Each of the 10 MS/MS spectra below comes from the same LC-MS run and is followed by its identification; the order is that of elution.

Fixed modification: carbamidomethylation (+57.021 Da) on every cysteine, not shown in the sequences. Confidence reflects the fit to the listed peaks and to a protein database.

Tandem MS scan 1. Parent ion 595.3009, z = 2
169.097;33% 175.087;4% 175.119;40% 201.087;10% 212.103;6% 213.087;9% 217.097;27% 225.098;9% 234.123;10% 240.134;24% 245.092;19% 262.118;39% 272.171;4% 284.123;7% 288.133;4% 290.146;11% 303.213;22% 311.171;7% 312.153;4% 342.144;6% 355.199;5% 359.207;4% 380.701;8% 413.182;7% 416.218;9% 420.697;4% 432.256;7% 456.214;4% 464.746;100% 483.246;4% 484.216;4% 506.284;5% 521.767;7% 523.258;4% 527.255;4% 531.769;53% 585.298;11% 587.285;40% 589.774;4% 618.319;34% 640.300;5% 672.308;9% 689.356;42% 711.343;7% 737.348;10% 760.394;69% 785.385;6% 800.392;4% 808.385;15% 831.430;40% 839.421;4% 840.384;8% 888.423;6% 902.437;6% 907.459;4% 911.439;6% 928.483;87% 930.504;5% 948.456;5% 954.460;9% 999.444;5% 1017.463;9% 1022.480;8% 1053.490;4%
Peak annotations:
* 464.746 = y9^2+
* 928.483 = y9
* 760.394 = y7
* 689.356 = y6
* 175.119 = y1
* 831.430 = y8
* 262.118 = b2
* 618.319 = y5
* 169.097 = int. PA
* 240.134 = int. PAA
* 303.213 = y2
* 245.092 = b2-NH3
* 234.123 = a2
* 416.218 = y8^2+
* 380.701 = y7^2+
* 432.256 = y3
* 521.767 = y10^2+
* 413.182 = b4-NH3
* 311.171 = int. PAAA
* 212.103 = int. NP
* 342.144 = b3-NH3
* 484.216 = b5-NH3
Best match: FNPAAAGEEKR 99%
Formula: C51H80N16O17; Error: -1.2 ppm; Protein: Cytoplasmic protein (SPO3566, Q5LMJ7); Location: 79-89; Species: Ruegeria pomeroyi

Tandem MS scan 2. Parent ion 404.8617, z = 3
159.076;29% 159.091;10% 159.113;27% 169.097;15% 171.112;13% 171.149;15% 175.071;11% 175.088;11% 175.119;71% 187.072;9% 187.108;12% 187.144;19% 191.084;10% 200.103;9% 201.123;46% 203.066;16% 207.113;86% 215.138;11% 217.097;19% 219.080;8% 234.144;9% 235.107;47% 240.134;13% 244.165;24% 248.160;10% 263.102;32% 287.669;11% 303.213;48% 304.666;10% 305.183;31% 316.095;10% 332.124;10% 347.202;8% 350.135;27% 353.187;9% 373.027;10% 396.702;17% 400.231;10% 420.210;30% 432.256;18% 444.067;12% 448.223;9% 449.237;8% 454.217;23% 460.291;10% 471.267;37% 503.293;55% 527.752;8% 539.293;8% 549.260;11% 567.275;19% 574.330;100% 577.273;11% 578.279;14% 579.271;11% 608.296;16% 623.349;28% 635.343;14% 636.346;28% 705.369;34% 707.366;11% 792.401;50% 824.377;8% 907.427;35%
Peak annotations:
* 574.330 = y5
* 175.119 = y1
* 503.293 = y4
* 792.401 = y7
* 303.213 = y2
* 907.427 = y8
* 705.369 = y6
* 159.076 = b2
* 350.135 = int. SFD
* 454.217 = y8^2+
* 432.256 = y3
* 396.702 = y7^2+
* 287.669 = y5^2+
* 332.124 = int. SFD-H2O
* 353.187 = y6^2+
* 527.752 = y9^2+
Best match: ASFDSMAAEKR 99%
Formula: C50H81N15O18S; Error: +2.3 ppm; Protein: DNA mismatch repair protein MutS (mutS, Q5LWH0); Location: 204-214; Species: Ruegeria pomeroyi

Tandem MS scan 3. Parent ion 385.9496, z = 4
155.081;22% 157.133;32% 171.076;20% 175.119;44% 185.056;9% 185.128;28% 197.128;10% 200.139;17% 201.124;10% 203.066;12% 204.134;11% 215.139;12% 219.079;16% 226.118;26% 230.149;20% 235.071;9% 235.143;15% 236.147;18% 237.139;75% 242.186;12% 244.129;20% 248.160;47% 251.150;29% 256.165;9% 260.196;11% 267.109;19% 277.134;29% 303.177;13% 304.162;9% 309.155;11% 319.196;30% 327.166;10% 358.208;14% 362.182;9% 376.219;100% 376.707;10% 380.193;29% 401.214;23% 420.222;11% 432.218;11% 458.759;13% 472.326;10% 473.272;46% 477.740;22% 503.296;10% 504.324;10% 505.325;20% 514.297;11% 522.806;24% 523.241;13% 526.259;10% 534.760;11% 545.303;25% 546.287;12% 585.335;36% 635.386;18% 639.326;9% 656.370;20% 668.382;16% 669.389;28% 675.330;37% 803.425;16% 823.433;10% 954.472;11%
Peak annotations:
* 376.219 = y4
* 237.139 = y5^2+
* 248.160 = y2
* 473.272 = y5
* 319.196 = y3
* 380.193 = int. LHE
* 226.118 = int. PGA
* 477.740 = b8^2+
* 230.149 = y2-H2O
* 358.208 = y4-H2O
* 954.472 = b8
* 534.760 = b9^2+
* 420.222 = b7^2+
* 376.707 = b6^2+
* 327.166 = int. PGAT
* 639.326 = b5
* 362.182 = int. LHE-H2O
Best match: MKLHELSDNPGATK 99%
Formula: C65H109N19O22S; Error: -1.4 ppm; Protein: Large ribosomal subunit protein uL15 (rplO, Q5LW38); Location: 1-14; Species: Ruegeria pomeroyi

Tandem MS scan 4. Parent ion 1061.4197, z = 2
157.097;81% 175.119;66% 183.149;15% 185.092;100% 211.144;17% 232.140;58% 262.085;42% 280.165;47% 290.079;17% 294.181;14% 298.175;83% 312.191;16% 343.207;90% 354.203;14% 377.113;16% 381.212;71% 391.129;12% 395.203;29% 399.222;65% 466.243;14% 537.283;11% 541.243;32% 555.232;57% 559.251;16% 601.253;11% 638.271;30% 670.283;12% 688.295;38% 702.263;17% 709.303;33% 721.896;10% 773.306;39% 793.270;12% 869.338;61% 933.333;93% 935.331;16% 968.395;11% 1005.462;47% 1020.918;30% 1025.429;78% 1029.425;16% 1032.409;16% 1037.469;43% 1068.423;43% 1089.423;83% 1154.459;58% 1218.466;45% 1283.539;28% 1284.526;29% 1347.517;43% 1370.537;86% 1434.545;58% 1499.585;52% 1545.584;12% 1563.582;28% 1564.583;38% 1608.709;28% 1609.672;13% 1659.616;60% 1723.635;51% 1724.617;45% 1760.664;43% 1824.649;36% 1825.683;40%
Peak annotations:
* 185.092 = b2
* 933.333 = y7
* 1370.537 = y12-CH4SO
* 298.175 = b3
* 1089.423 = y9
* 157.097 = a2
* 1025.429 = y9-CH4SO
* 381.212 = b4-H2O
* 175.119 = y1
* 399.222 = b4
* 869.338 = y7-CH4SO
* 1659.616 = y14-CH4SO
* 1434.545 = y12
* 232.140 = y2
* 555.232 = y4
* 1499.585 = y13-CH4SO
* 280.165 = b3-H2O
* 1218.466 = y10
* 1760.664 = y15-CH4SO
* 1347.517 = y11
* 262.085 = int. TC
* 773.306 = y6
* 1564.583 = y13 isotope
* 688.295 = b6
* 1824.649 = y15
* 709.303 = y6-CH4SO
* 541.243 = b5-H2O
* 638.271 = y5-CH4SO
* 395.203 = y3
* 1563.582 = y13
* 702.263 = y5
* 211.144 = int. PL
* 290.079 = int. CE
* 312.191 = int. PLT
* 559.251 = b5
* 1029.425 = parent-CH4SO^2+
* 1032.409 = y8
* 377.113 = int. CES
* 183.149 = int. PL-CO
* 294.181 = int. PLT-H2O
* 1545.584 = y13-H2O
* 670.283 = b6-H2O
* 391.129 = int. TCE
Best match: SPLTCESEEGVCAM(ox)CYGR 99%
Formula: C83H132N24O33S4; Error: -1.1 ppm; Protein: DNA-directed RNA polymerase subunit beta' (rpoC, Q5LMQ6); Location: 881-898; Species: Ruegeria pomeroyi

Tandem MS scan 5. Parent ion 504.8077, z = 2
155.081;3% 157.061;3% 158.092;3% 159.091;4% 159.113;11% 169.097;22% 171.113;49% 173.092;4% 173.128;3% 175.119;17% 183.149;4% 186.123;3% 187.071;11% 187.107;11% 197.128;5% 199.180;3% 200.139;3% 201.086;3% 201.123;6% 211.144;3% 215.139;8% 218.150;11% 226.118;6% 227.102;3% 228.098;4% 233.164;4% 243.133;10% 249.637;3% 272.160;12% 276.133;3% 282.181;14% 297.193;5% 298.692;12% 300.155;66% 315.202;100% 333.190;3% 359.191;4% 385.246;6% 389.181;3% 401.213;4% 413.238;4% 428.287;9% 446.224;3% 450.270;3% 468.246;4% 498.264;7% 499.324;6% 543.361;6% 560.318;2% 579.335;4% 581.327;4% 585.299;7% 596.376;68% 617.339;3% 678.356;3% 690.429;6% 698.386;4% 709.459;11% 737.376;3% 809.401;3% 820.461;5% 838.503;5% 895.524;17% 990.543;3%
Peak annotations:
* 315.202 = y3
* 596.376 = y6
* 300.155 = b3
* 171.113 = b2
* 169.097 = int. PA
* 895.524 = y9
* 282.181 = int. LPA
* 272.160 = a3
* 298.692 = y6^2+
* 709.459 = y7
* 187.071 = int. GE
* 218.150 = y2
* 243.133 = int. EL
* 428.287 = y4
* 215.139 = int. EL-CO
* 201.123 = y2-NH3
* 385.246 = a4
* 499.324 = y5
* 297.193 = y3-H2O
* 838.503 = y8
* 581.327 = b6
* 413.238 = b4
* 183.149 = int. LP-CO
* 200.139 = y2-H2O
* 211.144 = int. LP
* 450.270 = int. PALPA
Best match: LGELPALPAK 99%
Formula: C47H81N11O13; Error: -0.7 ppm; Protein: CobG (SPO2864, Q5LPI4); Location: 120-129; Species: Ruegeria pomeroyi

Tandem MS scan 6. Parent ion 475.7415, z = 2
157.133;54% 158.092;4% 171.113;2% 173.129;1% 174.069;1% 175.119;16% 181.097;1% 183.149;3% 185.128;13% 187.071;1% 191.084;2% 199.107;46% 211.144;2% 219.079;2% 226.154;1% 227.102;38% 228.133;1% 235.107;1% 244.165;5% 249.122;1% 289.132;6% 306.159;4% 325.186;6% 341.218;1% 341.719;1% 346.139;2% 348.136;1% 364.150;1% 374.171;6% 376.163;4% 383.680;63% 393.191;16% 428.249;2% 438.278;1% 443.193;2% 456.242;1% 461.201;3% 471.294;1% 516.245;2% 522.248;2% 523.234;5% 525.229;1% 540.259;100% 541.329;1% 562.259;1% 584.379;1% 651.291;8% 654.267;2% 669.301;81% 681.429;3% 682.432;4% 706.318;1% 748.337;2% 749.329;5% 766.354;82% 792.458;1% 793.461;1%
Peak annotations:
* 540.259 = y4
* 766.354 = y6
* 669.301 = y5
* 383.680 = y6^2+
* 157.133 = a2
* 199.107 = int. PE-CO
* 227.102 = int. PE
* 393.191 = y3
* 175.119 = y1
* 185.128 = b2
* 651.291 = y5-H2O
* 289.132 = y2-NH3
* 374.171 = int. PEF
* 523.234 = y4-NH3
* 749.329 = y6-NH3
* 158.092 = y1-NH3
* 376.163 = y3-NH3
* 306.159 = y2
* 183.149 = int. LP-CO
* 461.201 = int. PEFS
* 522.248 = y4-H2O
* 346.139 = int. EFS-H2O
* 748.337 = y6-H2O
* 211.144 = int. LP
* 219.079 = int. SM
* 191.084 = int. SM-CO
* 235.107 = int. FS
* 364.150 = int. EFS
Best match: ALPEFSMR 99%
Formula: C42H67N11O12S; Error: -0.7 ppm; Protein: Small ribosomal subunit protein uS2 (rpsB, Q5LRZ4); Location: 2-9; Species: Ruegeria pomeroyi

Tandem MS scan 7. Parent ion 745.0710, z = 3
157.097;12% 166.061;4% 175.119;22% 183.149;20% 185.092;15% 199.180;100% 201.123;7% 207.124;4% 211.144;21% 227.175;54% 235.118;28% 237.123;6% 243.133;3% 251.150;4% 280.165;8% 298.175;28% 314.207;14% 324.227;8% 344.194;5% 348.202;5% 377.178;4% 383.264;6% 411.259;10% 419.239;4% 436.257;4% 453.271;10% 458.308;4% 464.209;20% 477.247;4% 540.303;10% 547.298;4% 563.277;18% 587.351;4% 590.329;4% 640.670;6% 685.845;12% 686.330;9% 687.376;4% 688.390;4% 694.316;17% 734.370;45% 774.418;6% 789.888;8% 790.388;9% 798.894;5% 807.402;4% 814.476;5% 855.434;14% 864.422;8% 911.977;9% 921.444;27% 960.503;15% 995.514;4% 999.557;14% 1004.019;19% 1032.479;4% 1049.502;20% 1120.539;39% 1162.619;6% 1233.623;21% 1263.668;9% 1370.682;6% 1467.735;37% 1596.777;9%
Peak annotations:
* 199.180 = a2
* 227.175 = b2
* 734.370 = y14^2+
* 1120.539 = y11
* 1467.735 = y14
* 298.175 = int. ISP
* 235.118 = int. PH
* 921.444 = y9
* 175.119 = y1
* 211.144 = int. PL
* 1233.623 = y12
* 1049.502 = y10
* 183.149 = int. PL-CO
* 464.209 = y4
* 1004.019 = y19^2+
* 563.277 = y5
* 694.316 = y6
* 185.092 = int. SP
* 960.503 = y18^2+
* 855.434 = y16^2+
* 314.207 = b3
* 157.097 = int. SP-CO
* 685.845 = y13^2+
* 453.271 = int. PLIE
* 411.259 = b4
* 790.388 = y15-H2O^2+ isotope
* 911.977 = y17^2+
* 1596.777 = y15
* 280.165 = int. ISP-H2O
* 789.888 = y15-H2O^2+
* 864.422 = y8
* 324.227 = int. PLI
* 201.123 = int. IS
* 383.264 = a4
* 1370.682 = y13
* 640.670 = y18^3+
* 798.894 = y15^2+
* 348.202 = int. PHL
* 251.150 = int. HL
* 1032.479 = y10-NH3
* 207.124 = int. PH-CO
* 377.178 = y3
* 419.239 = int. PHLA
* 477.247 = int. IEPH
* 807.402 = y7
* 995.514 = y19-NH3^2+
* 547.298 = int. PHLAQ
* 243.133 = int. IE
Best match: LISPLIEPHLAQGGLMVSSDR 99%
Formula: C98H165N27O30S; Error: -1.1 ppm; Protein: S-adenosyl-L-methionine methyltransferase (SPO0562, Q5LVY3); Location: 127-147; Species: Ruegeria pomeroyi

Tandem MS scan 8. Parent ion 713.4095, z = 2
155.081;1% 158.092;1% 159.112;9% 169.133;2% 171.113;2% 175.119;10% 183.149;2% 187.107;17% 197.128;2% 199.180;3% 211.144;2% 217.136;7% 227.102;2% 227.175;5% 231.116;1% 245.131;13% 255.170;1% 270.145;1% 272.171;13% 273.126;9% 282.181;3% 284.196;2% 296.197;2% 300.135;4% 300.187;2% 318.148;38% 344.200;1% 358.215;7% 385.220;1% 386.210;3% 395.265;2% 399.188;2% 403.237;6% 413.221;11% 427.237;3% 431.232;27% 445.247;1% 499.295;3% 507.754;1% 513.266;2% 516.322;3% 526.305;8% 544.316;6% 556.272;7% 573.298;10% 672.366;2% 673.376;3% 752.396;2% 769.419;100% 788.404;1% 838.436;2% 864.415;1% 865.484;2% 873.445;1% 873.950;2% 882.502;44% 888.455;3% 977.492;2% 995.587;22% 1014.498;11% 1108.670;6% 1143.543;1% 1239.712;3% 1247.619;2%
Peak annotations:
* 769.419 = y7
* 882.502 = y8
* 318.148 = b3
* 431.232 = b4
* 995.587 = y9
* 187.107 = b2
* 245.131 = int. ML
* 413.221 = b4-H2O
* 175.119 = y1
* 573.298 = y5
* 159.112 = a2
* 526.305 = b5-H2O
* 217.136 = int. ML-CO
* 358.215 = int. MLI
* 556.272 = y5-NH3
* 1108.670 = y10
* 544.316 = b5
* 403.237 = a4
* 227.175 = int. LI
* 300.135 = b3-H2O
* 516.322 = a5
* 199.180 = int. LI-CO
* 1239.712 = y11
* 752.396 = y7-NH3
* 672.366 = y6
* 183.149 = int. LP-CO
* 197.128 = int. PV
* 169.133 = int. PV-CO
* 211.144 = int. LP
* 399.188 = int. PATE
* 865.484 = y8-NH3
* 344.200 = int. VML
* 231.116 = int. VM
* 270.145 = int. PAT
* 158.092 = y1-NH3
Best match: SVMLILPVPATER 98%
Formula: C64H112N16O18S; Error: -1.2 ppm; Protein: Transcriptional regulator, putative (SPO1022, Q5LUN1); Location: 387-399; Species: Ruegeria pomeroyi
Probably mixed in: LGLEPEDWAQLR/2 at m/z 713.87, with b2 171.113, b3 284.196, y5 673.376, y6 788.404, y8 1014.498, y9 1143.543

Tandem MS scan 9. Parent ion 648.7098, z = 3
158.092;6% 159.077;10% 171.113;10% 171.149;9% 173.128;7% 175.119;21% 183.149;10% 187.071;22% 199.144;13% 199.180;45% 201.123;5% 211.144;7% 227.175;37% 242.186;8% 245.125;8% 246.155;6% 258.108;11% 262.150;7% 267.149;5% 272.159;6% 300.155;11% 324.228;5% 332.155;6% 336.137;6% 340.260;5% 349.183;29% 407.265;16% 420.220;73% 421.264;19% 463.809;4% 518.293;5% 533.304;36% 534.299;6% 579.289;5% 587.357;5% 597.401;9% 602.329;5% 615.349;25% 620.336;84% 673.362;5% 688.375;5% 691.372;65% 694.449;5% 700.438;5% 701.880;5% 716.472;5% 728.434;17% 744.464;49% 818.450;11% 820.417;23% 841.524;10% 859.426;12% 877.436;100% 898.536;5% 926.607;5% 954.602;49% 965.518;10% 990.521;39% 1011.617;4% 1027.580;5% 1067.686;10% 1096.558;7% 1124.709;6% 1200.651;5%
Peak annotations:
* 877.436 = y9
* 620.336 = y6
* 420.220 = y4
* 691.372 = y7
* 744.464 = b6
* 954.602 = b8
* 199.180 = a2
* 990.521 = y10
* 227.175 = b2
* 533.304 = y5
* 349.183 = y3
* 820.417 = y8
* 187.071 = int. GE
* 175.119 = y1
* 421.264 = b7^2+
* 859.426 = y9-H2O
* 258.108 = int. GEA
* 300.155 = int. LGE
* 841.524 = b7
* 171.113 = int. LG
* 159.077 = int. AS
* 183.149 = int. PI-CO
* 1067.686 = b9
* 597.401 = b5
* 242.186 = int. IK
* 245.125 = y2-NH3
* 262.150 = y2
* 173.128 = int. SL-CO
* 211.144 = int. PI
* 272.159 = int. ASL
* 158.092 = y1-NH3
* 332.155 = y3-NH3
* 1124.709 = b10
* 324.228 = int. PIL
* 201.123 = int. SL
* 926.607 = a8
* 518.293 = int. IKEF
* 602.329 = y6-H2O
* 673.362 = y7-H2O
* 340.260 = b3
* 716.472 = a6
* 1200.651 = y12
Best match: LIIKEFPILGEASLASSR 99%
Formula: C89H150N22O26; Error: -0.8 ppm; Protein: 27 kDa outer membrane protein, putative (SPO2591, Q5LQA2); Location: 129-146; Species: Ruegeria pomeroyi

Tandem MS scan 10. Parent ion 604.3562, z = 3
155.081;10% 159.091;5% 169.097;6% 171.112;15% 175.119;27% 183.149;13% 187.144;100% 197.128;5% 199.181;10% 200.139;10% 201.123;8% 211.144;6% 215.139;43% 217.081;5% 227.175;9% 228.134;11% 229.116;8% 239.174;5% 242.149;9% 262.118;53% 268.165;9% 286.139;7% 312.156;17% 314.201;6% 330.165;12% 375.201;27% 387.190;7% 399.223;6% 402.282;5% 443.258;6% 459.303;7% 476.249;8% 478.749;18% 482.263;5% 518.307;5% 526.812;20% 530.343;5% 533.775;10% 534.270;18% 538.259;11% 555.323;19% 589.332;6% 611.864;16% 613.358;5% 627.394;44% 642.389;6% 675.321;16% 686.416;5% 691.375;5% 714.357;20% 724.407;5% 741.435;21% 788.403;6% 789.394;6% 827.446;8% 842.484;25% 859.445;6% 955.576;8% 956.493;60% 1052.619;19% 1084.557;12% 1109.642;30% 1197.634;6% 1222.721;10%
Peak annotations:
* 187.144 = a2
* 262.118 = int. FN
* 627.394 = y6
* 215.139 = b2
* 1109.642 = y11
* 375.201 = int. IFN
* 175.119 = y1
* 842.484 = y8
* 741.435 = y7
* 526.812 = y10^2+
* 555.323 = y11^2+
* 1052.619 = y10
* 611.864 = y12^2+
* 183.149 = int. PL-CO
* 228.134 = int. NI
* 200.139 = int. NI-CO
* 155.081 = int. GP
* 199.181 = int. IL-CO
* 1222.721 = y12
* 268.165 = int. LGP
* 227.175 = int. IL
* 476.249 = b4
* 955.576 = y9
* 459.303 = y4
* 169.097 = int. PA
* 589.332 = b5
* 211.144 = int. PL
* 314.201 = y6^2+
* 724.407 = y7-NH3
* 402.282 = y3
* 197.128 = b2-H2O
* 530.343 = y5
Best match: TIFNILGPLTNPAGVKR 99%
Formula: C83H139N23O22; Error: +0.1 ppm; Protein: Anthranilate phosphoribosyltransferase (trpD, Q5LRH8); Location: 174-190; Species: Ruegeria pomeroyi
Probably mixed in: LGLDTLLQPAIHYAER/3 at m/z 604.00, with b2 171.112, b4 399.223, y4 538.259, b6 613.358, y5 675.321, y6 788.403, y7 859.445, y8 956.493, y9 1084.557, y10 1197.634

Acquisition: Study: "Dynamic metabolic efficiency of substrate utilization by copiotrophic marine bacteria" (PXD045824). Organisms in this study: Alteromonas macleodii and Ruegeria pomeroyi DSS-3. The sample: strain: DSS-3; material: cells; medium: acetate. Digestion of the proteins employed trypsin. Measurements were performed with Orbitrap Fusion as the instrument.